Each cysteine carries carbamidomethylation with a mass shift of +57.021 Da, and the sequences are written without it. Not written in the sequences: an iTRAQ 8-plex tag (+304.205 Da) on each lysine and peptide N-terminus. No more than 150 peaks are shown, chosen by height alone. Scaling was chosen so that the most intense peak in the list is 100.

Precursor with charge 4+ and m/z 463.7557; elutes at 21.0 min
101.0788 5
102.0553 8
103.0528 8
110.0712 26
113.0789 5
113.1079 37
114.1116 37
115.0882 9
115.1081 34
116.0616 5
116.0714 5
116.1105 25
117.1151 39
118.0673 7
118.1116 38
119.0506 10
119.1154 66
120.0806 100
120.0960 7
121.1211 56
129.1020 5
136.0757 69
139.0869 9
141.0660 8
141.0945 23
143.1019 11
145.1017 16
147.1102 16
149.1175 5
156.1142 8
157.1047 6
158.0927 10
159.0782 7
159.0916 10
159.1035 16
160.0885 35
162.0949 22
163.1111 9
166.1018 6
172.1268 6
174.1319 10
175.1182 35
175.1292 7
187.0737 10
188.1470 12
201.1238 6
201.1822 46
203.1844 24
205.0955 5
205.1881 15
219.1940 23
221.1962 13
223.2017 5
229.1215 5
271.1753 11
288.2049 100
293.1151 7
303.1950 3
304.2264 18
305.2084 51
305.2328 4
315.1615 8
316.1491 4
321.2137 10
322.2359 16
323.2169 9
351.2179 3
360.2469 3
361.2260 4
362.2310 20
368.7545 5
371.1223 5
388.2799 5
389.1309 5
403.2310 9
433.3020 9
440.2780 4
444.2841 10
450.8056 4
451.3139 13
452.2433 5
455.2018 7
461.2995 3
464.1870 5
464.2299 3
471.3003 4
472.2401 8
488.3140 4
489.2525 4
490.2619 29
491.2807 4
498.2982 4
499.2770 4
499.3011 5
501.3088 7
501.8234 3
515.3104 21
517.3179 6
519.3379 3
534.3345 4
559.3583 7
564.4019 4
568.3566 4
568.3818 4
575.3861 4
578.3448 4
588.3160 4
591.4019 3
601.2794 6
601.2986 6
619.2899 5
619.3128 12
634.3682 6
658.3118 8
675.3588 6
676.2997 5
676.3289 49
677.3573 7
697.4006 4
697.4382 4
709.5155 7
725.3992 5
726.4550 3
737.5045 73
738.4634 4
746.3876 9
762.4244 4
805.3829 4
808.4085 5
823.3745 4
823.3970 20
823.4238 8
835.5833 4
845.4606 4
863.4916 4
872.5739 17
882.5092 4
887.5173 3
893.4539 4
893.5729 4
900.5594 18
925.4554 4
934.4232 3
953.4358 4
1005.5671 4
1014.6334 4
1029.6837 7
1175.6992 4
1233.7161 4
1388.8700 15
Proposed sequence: KYEFGESDLR (high)
Modified residues: only the fixed ones
Precursor error: -2.7 ppm
Intensity explained: 45%
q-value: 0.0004
From protein: Cytoplasmic dynein 1 heavy chain 1 (Dync1h1, Q9JHU4)
Residues: 4202-4211
Precursor neutral mass: 1850.994 Da
Peak identities: immonium E 102.06, reporter 113.11, reporter 114.11, reporter 115.11, reporter 116.11, reporter 117.12, reporter 118.11, reporter 119.12, reporter 121.12, immonium Y 136.08, y1-NH3 158.09, y1 175.12, y2-NH3 271.18, y2 288.20, SDL internal 316.15, GESD internal 389.13, y3 403.23, y4 490.26, b3(2+) 515.31, y5-H2O 601.30, y5 619.31, y6-H2O 658.31, y6 676.33, a1 709.52, b7(2+) 725.40, b1 737.50, y7-H2O 805.38, y7 823.40, a2 872.57, b2 900.56, y8-H2O 934.42, b5 1233.72

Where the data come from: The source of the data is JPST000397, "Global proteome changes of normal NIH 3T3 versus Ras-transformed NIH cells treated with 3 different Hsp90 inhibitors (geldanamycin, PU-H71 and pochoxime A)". Sample species: Mus musculus. Sample conditions: material: cultured fibroblast cells; time: 24 h treatment; medium: DMEM with 10% fetal bovine serum; mixed in run: normal NIH-3T3 and Ras-transformed NIH-3T3 cells treated with vehicle (DMSO), geldanamycin, PU-H71 or pochoxime A. enzyme=trypsin. MS/MS acquired on TripleTOF 5600.